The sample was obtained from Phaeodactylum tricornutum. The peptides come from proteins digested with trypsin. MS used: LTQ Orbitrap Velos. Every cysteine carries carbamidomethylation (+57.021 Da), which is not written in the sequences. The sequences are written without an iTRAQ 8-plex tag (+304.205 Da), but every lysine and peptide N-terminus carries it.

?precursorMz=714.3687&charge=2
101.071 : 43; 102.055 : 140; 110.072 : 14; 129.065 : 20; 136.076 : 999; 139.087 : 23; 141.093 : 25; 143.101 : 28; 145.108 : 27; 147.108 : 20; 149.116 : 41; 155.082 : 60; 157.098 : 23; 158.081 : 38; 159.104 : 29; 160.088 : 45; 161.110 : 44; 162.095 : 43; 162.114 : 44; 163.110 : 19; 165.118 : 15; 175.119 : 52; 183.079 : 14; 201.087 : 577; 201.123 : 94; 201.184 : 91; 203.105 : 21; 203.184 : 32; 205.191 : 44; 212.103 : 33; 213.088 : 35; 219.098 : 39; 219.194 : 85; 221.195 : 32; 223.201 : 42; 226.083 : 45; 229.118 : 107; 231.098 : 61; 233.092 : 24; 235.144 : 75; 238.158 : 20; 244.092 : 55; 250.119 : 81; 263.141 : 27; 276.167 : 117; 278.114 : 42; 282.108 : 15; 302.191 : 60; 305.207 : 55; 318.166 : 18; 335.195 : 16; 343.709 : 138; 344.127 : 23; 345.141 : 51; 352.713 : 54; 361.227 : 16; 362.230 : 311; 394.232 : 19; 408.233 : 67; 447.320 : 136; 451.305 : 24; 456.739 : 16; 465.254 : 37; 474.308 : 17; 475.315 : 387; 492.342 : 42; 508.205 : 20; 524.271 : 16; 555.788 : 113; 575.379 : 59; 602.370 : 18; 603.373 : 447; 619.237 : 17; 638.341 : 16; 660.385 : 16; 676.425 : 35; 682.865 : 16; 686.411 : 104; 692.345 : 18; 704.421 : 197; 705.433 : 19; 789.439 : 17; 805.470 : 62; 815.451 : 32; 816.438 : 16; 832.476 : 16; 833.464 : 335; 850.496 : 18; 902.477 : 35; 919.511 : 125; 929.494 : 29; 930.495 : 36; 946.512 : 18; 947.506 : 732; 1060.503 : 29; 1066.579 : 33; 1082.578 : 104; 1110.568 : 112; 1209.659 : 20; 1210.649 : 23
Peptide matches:
  GLQTENYVEA - 99%
Molecular formula: C55[13C]7H98N15[15N]O22
Calculated monoisotopic mass: 1426.7247 Da
Bond coverage: 8 of 9
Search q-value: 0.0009
Protein: 60S ribosomal protein L31 (PTTT1_LOCUS38101, A0A8J9TTG2)
Organism: Phaeodactylum tricornutum
Observed mass: 1426.723 Da
Ion assignments: 101.071 = Q immonium, 102.055 = E immonium, 136.076 = Y immonium, 201.087 = y2-H2O, 201.123 = internal VE-CO, 213.088 = internal TE-H2O, 219.098 = y2, 226.083 = internal EN-H2O, 229.118 = internal VE, 231.098 = internal TE, 244.092 = internal EN, 250.119 = internal NY-CO, 278.114 = internal NY, 318.166 = y3, 345.141 = internal TEN, 362.230 = b1, 447.320 = a2, 475.315 = b2, 508.205 = internal TENY, 575.379 = a3, 603.373 = b3, 676.425 = a4, 686.411 = b4-H2O, 704.421 = b4, 805.470 = a5, 815.451 = b5-H2O, 816.438 = b5-NH3, 833.464 = b5, 919.511 = a6, 929.494 = b6-H2O, 947.506 = b6, 1082.578 = a7, 1110.568 = b7